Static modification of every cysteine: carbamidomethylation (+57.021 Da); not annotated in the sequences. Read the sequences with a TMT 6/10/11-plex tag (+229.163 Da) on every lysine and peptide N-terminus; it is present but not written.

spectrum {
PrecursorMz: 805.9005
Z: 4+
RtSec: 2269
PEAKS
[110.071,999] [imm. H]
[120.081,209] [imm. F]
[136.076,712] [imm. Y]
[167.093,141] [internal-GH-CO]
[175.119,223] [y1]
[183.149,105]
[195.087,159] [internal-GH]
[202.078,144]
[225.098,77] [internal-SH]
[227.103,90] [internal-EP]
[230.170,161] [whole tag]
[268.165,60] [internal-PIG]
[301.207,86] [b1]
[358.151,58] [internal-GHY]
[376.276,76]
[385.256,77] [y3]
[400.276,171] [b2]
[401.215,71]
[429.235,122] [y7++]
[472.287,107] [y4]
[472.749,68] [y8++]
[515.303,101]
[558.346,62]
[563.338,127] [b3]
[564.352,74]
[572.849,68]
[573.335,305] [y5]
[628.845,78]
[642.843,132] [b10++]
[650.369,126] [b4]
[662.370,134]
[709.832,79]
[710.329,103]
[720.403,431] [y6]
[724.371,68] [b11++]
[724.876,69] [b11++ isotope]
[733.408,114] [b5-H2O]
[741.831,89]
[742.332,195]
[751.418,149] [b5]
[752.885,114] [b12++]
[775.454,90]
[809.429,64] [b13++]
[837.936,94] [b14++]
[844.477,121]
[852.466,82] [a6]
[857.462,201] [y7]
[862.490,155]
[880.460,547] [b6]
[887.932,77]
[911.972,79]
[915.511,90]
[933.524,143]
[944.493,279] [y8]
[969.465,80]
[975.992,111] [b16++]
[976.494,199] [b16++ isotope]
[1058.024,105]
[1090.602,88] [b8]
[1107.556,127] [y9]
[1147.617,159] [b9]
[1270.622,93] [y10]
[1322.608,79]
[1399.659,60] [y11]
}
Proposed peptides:
* AVYSTEPIGHYGLGFEYYSHFTSPIR	99%
Mass error: -4.3 ppm
Explained intensity: 75%
Bond coverage: 23 of 25
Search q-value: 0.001
From protein: Ribonuclease R (rnr, A0A0N0IVK3)
Location: 549-574
Observed mass: 3219.573 Da
Order not shown by the fragments: P7-I8, P24-I25

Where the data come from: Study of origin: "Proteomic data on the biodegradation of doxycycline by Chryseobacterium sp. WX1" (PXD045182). The sample is from Chryseobacterium sp. P567. Conditions of this sample: strain: WX1; material: cells; time: 24 h; medium: doxycycline degradation medium. Protein cleavage by trypsin. The instrument in this experiment was Orbitrap Exploris 480; ions were fragmented by HCD.